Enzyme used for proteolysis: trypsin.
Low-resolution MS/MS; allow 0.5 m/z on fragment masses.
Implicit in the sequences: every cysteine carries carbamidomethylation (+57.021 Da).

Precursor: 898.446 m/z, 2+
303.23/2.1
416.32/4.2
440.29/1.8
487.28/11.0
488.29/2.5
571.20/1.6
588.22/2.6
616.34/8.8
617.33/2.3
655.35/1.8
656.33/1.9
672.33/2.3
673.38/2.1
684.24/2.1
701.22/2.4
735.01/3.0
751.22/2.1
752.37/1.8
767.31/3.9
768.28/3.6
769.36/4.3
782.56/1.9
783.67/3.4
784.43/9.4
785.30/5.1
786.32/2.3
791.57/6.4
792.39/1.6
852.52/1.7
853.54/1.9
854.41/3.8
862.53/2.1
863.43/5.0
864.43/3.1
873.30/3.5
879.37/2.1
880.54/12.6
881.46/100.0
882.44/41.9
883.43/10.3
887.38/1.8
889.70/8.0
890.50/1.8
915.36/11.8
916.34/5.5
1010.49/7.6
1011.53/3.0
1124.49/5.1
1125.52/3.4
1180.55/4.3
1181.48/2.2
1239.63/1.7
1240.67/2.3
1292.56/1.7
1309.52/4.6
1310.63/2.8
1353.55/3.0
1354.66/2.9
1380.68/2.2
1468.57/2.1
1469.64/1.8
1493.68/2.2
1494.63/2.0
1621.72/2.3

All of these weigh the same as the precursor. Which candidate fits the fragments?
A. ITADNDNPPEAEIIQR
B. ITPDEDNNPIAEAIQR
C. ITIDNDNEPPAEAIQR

ITIDNDNEPPAEAIQR (C).

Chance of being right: 0.99
Explained peaks: 303.23 is y2 | 416.32 is y3 | 487.28 is y4 | 616.34 is y5 | 784.43 is y7 | 881.46 is y8 | 1010.49 is y9 | 1124.49 is y10 | 1353.55 is y12 | 1468.57 is y13 | 735.01 is y13++ | 791.57 is y14++ | 672.33 is b6 | 786.32 is b7 | 915.36 is b8 | 1180.55 is b11 | 1309.52 is b12 | 1380.68 is b13 | 1493.68 is b14 | 1621.72 is b15 | 767.31 is y7-NH3 | 863.43 is y8-H2O | 655.35 is b6-NH3 | 769.36 is b7-NH3 | 1292.56 is b12-NH3 | 488.29 is y4 iso1 | 617.33 is y5 iso1 | 785.30 is y7 iso1 | 882.44 is y8 iso1 | 916.34 is b8 iso1 | 1011.53 is y9 iso1 | 1125.52 is y10 iso1 | 1181.48 is b11 iso1 | 1310.63 is b12 iso1 | 1354.66 is y12 iso1 | 1469.64 is y13 iso1 | 1494.63 is b14 iso1